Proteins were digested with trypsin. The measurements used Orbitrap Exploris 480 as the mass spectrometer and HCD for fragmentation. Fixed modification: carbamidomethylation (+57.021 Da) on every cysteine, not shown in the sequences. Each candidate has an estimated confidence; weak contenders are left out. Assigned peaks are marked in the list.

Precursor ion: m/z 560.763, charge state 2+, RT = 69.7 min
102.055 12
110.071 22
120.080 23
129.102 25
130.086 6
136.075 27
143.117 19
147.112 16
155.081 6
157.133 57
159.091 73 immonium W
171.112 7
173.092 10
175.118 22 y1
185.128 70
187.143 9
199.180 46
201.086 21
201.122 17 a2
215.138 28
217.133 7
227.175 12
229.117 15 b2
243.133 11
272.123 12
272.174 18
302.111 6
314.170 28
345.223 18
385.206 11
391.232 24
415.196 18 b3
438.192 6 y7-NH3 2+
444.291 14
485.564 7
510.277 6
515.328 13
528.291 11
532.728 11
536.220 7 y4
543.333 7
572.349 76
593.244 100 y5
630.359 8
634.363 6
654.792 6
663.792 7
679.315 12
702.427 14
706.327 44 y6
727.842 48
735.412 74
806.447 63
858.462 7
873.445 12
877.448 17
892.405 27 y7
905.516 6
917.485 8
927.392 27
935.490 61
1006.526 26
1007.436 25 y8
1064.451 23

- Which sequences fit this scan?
  IDWIGNSCR, 99%
Likely co-fragmented peptide: LAEAYGAVGLR (2+), giving b2 185.128, b3 314.170, y3 345.223, b4 385.206, y4 444.291, y5 515.328, y6 572.349, y7 735.412, y8 806.447, y9 935.490, y10 1006.526